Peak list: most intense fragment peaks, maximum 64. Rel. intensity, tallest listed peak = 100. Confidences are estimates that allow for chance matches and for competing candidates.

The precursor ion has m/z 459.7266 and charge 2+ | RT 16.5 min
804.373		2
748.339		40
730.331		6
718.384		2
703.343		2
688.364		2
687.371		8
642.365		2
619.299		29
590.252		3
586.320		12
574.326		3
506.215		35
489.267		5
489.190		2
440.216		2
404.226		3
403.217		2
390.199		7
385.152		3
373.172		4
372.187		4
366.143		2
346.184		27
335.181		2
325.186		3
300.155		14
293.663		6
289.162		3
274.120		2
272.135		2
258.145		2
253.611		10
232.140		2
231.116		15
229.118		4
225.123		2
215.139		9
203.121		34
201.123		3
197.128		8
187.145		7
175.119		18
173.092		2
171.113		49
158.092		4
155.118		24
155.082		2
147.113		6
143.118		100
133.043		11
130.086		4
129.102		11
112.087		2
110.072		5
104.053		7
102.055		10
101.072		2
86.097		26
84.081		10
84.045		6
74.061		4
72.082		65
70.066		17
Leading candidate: AVELC[+57.0215]GGGR - 0.99
Modifications: carbamidomethylation on C5 | Molecular formula: C36H63N13O13S | Species: Myxococcus xanthus | Residues whose order the peaks leave open: A1-V2
Assigned peaks: 175.119 (y1) | 232.140 (y2) | 289.162 (y3) | 346.184 (y4) | 506.215 (y5) | 253.611 (y5(2+)) | 619.299 (y6) | 748.339 (y7) | 171.113 (b2) | 300.155 (b3) | 158.092 (y1-NH3) | 272.135 (y3-NH3) | 489.190 (y5-NH3) | 730.331 (y7-H2O) | 143.118 (a2) | 201.123 (internal-VE-CO) | 229.118 (internal-VE) | 274.120 (internal-LC[+57.0215]) | 72.082 (V immonium) | 84.045 (E-H2O immonium) | 86.097 (L/I immonium) | 102.055 (E immonium) | 112.087 (R-NH3 immonium) | 133.043 (C(cam) immonium)

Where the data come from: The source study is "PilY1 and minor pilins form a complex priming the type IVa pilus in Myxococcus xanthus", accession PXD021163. The sample was sourced from Myxococcus xanthus DK 1622. Sample details: strain: DK1622 derivative. The protease used was trypsin. The experiment used Q Exactive as its mass spectrometer.